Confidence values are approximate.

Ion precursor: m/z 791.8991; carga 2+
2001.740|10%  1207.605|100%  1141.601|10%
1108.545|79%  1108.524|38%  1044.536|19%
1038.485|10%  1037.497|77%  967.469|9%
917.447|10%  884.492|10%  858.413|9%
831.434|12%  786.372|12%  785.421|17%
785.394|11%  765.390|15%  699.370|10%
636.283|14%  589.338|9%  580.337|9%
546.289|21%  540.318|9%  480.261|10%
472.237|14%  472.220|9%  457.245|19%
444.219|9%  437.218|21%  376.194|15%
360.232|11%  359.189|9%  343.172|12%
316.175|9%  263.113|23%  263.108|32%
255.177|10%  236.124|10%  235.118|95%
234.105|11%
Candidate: DFIVAASNLRAENY [probable, 90%]
Modifications: none; Chemical formula: C70H107N19O23; Monoisotopic mass: 1581.7787 Da; Precursor mass error: +3.1 ppm; Residues the ladder does not order: D1-I3, A6-N8, L9-Y14
Assigned peaks:
376.194: b3
457.245: b4-H2O
546.289: b5
765.390: y6
1037.497: y9
1108.545: y10
1141.601: b11-NH3
1207.605: y11

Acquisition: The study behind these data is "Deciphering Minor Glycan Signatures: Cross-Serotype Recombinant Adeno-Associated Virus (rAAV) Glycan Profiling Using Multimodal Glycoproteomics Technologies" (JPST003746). Experimental condition: organism: adeno-associated virus (recombinant vector); strain: AAV serotype 5; material: purified recombinant AAV vector preparation. Proteolysis: Asp-N. Acquisition was done on timsTOF fleX MALDI-2.